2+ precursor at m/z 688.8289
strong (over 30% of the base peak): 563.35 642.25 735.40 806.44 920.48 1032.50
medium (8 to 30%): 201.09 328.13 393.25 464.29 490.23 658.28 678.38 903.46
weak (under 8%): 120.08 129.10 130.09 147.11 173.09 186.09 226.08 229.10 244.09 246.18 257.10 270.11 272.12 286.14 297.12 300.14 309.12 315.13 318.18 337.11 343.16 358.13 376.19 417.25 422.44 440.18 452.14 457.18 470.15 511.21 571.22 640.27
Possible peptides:
- C(+39.99)LAENAGDVAFVK | 75%
Observed mass: 1375.643 Da
Fragment assignments: imm(F) = 120.08 | y1-H2O = 129.10 | y1-NH3 = 130.09 | y1 = 147.11 | internal-AE-CO = 173.09 | internal-NA = 186.09 | internal-AE = 201.09 | internal-EN-H2O = 226.08 | a2 = 229.10 | internal-EN = 244.09 | y2 = 246.18 | b2 = 257.10 | internal-GDV = 272.12 | internal-DVA = 286.14 | internal-AEN-H2O = 297.12 | a3 = 300.14 | internal-AEN = 315.13 | internal-VAF = 318.18 | b3 = 328.13 | internal-AGDV = 343.16 | y3 = 393.25 | b4 = 457.18 | y4 = 464.29 | y5 = 563.35 | b5 = 571.22 | b6 = 642.25 | y6 = 678.38 | y7 = 735.40 | y8 = 806.44 | y9-NH3 = 903.46 | y9 = 920.48 | y10-NH3 = 1032.50

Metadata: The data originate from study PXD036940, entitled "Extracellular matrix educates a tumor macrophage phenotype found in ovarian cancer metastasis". The material is from Homo sapiens. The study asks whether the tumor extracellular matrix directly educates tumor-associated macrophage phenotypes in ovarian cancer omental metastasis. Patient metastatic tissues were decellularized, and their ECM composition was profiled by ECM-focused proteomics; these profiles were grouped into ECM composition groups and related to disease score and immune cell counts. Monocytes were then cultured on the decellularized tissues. Sample details: clinical group: ovarian cancer metastasis; extract: ECM enrichment, urea solubilization, trypsin digest. Protein digestion was performed with trypsin. Analysis was carried out on Q Exactive.